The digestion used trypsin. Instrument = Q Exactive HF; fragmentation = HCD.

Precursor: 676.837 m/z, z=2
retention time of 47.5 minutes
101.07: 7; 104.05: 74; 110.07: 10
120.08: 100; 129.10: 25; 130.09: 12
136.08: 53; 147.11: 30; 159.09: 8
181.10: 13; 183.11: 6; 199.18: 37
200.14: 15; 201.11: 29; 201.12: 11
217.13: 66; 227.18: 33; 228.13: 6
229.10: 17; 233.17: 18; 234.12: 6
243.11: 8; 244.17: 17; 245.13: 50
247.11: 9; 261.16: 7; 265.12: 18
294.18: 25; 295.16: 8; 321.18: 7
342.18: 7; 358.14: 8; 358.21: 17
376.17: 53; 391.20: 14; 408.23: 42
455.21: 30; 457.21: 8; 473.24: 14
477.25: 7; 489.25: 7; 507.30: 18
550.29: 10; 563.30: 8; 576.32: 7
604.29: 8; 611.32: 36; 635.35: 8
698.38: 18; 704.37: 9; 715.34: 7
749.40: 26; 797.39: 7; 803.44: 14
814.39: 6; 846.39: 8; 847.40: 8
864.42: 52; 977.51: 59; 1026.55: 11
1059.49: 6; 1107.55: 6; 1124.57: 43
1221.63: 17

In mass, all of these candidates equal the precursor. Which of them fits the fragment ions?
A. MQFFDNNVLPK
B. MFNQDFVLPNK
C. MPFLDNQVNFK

Best fit: C
Matches among the b and y ions: 4 for A, 5 for B and 14 for C.

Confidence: almost certain
Peak assignments: 101.07 Q immonium | 104.05 M immonium | 120.08 F immonium | 129.10 y1-H2O | 130.09 y1-NH3 | 147.11 y1 | 200.14 int. QV-CO | 201.11 a2 | 217.13 int. PF-CO | 228.13 int. QV | 229.10 b2 | 233.17 int. FL-CO | 243.11 int. NQ | 245.13 int. PF | 261.16 int. FL | 294.18 y2 | 342.18 int. NQV | 358.14 int. DNQ | 358.21 int. PFL | 376.17 b3 | 391.20 y3-NH3 | 408.23 y3 | 457.21 int. DNQV | 473.24 int. PFLD | 489.25 int. QVNF | 507.30 y4 | 611.32 y10(2+) | 635.35 y5 | 715.34 int. PFLDNQ | 749.40 y6 | 847.40 y7-NH3 | 864.42 y7 | 977.51 y8 | 1059.49 b9 | 1107.55 y9-NH3 | 1124.57 y9 | 1221.63 y10